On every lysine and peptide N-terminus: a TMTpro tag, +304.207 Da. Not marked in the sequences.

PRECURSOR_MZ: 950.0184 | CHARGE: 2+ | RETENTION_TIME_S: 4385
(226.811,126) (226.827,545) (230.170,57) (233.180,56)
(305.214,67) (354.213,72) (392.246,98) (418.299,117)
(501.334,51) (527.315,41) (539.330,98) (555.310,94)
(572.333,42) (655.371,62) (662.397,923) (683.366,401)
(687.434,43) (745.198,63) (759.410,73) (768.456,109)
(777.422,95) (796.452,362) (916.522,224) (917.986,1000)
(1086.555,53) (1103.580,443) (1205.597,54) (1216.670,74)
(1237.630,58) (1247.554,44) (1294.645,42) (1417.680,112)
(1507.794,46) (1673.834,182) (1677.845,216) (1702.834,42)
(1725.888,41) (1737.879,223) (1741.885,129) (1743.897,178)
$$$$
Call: SYQIPAGTN(deam)GLFVAR
Probability: 99%
PTMs: deamidation on N9
Mass error: -0.0 ppm
Matched intensity: 44%
Backbone bonds with an ion: 7 of 14
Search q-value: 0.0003
Protein's organism: Bdellovibrio bacteriovorus
Neutral mass: 1898.022 Da
Stretches of unproven order: P5-T8, L11-R15
Assignments:
662.40  y6
1103.58  y11
683.37  b3
796.45  b4
768.46  a4
392.25  b1
777.42  y7
555.31  b2
1216.67  y12
305.21  whole tag
655.37  a3
1237.63  b9
1086.56  y11-NH3
1507.79  y14
1294.65  b10
527.32  a2

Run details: Enzyme used for proteolysis: trypsin. Instrument | Orbitrap Fusion Lumos.